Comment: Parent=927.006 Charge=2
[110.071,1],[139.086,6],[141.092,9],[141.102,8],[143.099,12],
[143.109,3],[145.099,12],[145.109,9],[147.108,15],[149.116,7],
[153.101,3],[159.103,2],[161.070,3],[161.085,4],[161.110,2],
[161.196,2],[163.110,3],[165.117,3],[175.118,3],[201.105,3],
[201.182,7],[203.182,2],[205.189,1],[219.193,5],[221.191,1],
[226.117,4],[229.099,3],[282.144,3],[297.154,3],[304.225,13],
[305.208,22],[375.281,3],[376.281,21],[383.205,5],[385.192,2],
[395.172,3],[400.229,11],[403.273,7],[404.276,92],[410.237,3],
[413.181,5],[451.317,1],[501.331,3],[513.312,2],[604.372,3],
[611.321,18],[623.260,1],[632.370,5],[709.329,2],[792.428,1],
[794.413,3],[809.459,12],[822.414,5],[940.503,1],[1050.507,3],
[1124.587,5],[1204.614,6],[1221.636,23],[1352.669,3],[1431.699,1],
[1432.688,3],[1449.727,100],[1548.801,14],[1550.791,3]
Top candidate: [iTRAQ8plex]-VPMPPAM[Oxidation]PQALPAGR [probable]
PTMs: an iTRAQ 8-plex tag on the N-terminus and oxidation on M7
Elemental formula: C75[13C]7H137N22[15N]O21S2
Monoisotopic mass: 1852.0006 Da
Share of listed intensity explained: 62%
Cleavages seen: 8 of 14
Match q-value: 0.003
Source protein: CSD domain-containing protein (PCOR1329_LOCUS25688, A0ABN9S1I9)
Protein positions: 85-99
Neutral mass: 1851.997 Da
Assignments: 175.12 y1 | 201.11 int. PM-28 | 226.12 int. PQ | 229.10 int. PM | 297.15 int. PQA | 376.28 a1 | 383.21 y4-17 | 400.23 y4 | 404.28 b1 | 410.24 int. PQAL | 413.18 int. PPAM[Oxidation] | 501.33 b2 | 513.31 y5 | 604.37 a3 | 611.32 y12^2+ | 632.37 b3 | 792.43 y8-17 | 809.46 y8 | 1124.59 y11 | 1204.61 y12-17 | 1221.64 y12 | 1352.67 y13 | 1432.69 y14-17 | 1449.73 y14

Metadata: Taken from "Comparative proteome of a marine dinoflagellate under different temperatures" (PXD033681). This one is from Prorocentrum donghaiense. Conditions of this sample: material: cells; medium: K medium in filtered seawater (30 psu); itraq mix: 19, 22, 25 and 28 °C, two biological replicates each. Digestion was done with trypsin. Spectra were acquired by HCD fragmentation; the instrument was Q Exactive.